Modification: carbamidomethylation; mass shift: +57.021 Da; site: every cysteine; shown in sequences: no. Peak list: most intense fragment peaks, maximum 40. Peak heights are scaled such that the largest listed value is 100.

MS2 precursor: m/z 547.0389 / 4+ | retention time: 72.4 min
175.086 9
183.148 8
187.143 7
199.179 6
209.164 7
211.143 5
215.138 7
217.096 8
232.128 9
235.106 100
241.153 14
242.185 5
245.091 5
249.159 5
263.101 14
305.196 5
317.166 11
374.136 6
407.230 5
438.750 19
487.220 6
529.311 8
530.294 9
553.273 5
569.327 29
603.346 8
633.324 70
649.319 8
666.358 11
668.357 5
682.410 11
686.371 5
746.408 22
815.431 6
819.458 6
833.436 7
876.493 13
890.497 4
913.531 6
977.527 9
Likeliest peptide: no reliable match
Precursor neutral mass: 2184.126 Da

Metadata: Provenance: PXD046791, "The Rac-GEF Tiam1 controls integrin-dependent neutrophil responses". Sample source (organism): Mus musculus. The study asks how the Rac-GEF Tiam1 controls neutrophil adhesion, migration and effector responses. Proteins binding nucleotide-free GST-Rac1-G15A were pulled down from fMLP-stimulated wild type and Tiam1 knockout mouse neutrophils and identified by mass spectrometry. Conditions of this sample: material: neutrophils; treatment: fMLP; bait GST-Rac1-G15A; extract: GST-Rac1-G15A pull-down, high-pH reversed-phase fractions. The digest was prepared with trypsin. Recorded with HCD fragmentation (instrument: Orbitrap Fusion Lumos).